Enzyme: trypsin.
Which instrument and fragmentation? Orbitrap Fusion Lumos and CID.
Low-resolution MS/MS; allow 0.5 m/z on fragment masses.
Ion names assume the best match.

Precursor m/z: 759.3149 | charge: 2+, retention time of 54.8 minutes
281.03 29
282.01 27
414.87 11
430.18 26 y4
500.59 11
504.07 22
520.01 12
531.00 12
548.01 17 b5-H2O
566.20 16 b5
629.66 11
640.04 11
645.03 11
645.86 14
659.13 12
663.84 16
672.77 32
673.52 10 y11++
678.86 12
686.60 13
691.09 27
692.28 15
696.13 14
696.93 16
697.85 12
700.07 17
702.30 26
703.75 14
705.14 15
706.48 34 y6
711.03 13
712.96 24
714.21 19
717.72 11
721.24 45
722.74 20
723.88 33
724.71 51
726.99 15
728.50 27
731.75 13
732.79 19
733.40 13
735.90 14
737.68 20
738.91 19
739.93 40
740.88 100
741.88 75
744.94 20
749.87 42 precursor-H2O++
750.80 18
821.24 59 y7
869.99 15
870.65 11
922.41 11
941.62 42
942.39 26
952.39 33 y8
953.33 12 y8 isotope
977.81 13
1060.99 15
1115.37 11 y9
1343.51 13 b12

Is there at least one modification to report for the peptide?
Yes, the following: oxidation on M8.

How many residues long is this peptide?
Peptide length = 13 residues.

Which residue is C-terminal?
Arginine, symbol R.

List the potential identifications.
TADDYMDM(+15.99)EGVVR
Chance of being right: 99%